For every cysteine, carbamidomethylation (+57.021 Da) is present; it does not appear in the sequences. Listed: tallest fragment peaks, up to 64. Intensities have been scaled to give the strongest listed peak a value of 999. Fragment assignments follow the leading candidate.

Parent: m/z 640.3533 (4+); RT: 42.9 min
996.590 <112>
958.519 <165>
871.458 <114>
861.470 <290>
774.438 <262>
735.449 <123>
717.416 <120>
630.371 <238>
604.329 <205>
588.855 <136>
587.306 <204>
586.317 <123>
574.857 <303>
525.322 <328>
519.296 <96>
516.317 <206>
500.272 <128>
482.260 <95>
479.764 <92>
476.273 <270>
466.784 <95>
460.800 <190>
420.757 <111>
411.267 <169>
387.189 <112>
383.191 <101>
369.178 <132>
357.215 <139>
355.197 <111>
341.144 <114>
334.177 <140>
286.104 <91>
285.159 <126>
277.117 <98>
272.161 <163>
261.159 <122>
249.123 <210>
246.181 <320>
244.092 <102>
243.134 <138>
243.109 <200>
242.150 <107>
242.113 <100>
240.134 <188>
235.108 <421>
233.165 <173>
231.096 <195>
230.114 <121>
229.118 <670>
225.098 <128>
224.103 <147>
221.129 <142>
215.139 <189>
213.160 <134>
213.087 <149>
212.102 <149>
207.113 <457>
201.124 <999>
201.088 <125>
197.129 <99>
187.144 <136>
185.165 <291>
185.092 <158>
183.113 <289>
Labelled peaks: -
Sequence: none found
Neutral mass: 2557.384 Da

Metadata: Peptides were produced with trypsin as the protease. The technique used to fragment the peptides was HCD.